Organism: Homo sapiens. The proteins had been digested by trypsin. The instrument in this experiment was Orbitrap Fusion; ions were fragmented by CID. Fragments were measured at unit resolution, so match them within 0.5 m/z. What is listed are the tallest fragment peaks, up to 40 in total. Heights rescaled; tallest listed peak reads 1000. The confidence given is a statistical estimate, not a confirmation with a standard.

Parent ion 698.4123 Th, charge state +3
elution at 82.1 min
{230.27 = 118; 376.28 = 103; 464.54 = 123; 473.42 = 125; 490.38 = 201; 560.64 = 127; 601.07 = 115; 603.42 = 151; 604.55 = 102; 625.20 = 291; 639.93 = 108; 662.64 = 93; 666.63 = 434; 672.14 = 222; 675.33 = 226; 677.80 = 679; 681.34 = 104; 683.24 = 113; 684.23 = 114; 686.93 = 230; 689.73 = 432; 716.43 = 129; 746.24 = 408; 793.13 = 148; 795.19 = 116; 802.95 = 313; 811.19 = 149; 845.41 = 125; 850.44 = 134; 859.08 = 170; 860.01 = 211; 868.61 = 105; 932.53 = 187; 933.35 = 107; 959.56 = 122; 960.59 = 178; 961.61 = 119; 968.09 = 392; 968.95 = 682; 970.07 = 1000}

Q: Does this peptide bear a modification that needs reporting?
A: Yes, namely a TMT 6/10/11-plex tag on the N-terminus, a TMT 6/10/11-plex tag on K5 and a TMT 6/10/11-plex tag on K11.

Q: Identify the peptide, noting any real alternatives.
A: [TMT6plex]-FQQEK[TMT6plex]EELINK[TMT6plex] (0.99)

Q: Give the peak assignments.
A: 376.28 (y1); 490.38 (y2); 560.64 (b5++); 603.42 (y3); 625.20 (b6++); 666.63 (y7++); 689.73 (b7++); 716.43 (y4); 746.24 (b8++); 795.19 (y9++); 802.95 (b9++); 845.41 (y5); 859.08 (y10++)

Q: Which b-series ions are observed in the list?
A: b5, b6, b7, b8 and b9.

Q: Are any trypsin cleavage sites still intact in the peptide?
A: The chain stayed uncut after K5, which makes 1.

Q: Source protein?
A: DNA repair protein RAD50 (RAD50, Q92878), residues 922 to 932.